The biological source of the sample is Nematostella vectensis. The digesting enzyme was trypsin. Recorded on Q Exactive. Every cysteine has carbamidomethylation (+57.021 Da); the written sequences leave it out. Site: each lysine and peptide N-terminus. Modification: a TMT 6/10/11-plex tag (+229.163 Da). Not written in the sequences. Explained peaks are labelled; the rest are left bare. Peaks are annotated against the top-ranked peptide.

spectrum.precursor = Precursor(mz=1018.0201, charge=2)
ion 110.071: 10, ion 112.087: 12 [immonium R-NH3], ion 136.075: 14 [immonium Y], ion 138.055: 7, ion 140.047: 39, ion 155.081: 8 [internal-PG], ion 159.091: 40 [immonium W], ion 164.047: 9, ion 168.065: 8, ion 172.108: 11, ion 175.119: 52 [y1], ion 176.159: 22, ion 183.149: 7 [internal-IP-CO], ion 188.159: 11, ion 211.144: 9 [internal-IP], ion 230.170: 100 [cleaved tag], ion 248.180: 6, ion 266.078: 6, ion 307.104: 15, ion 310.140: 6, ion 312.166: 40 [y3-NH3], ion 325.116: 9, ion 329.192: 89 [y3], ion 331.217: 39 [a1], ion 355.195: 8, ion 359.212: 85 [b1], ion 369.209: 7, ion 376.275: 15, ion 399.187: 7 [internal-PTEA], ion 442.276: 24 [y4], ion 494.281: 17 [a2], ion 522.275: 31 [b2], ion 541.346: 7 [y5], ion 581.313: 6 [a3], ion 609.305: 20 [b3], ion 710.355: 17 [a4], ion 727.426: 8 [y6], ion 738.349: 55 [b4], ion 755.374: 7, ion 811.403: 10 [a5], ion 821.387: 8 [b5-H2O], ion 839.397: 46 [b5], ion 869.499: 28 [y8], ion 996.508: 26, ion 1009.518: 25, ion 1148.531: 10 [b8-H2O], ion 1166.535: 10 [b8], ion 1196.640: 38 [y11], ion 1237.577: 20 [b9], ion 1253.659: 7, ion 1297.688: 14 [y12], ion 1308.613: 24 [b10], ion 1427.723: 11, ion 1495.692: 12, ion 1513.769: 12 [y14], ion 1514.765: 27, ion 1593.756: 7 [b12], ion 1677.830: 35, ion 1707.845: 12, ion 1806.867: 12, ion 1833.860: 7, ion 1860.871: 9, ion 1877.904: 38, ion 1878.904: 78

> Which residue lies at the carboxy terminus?
R, arginine.

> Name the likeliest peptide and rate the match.
EYSETPTEAAWVIPGR, probability 99%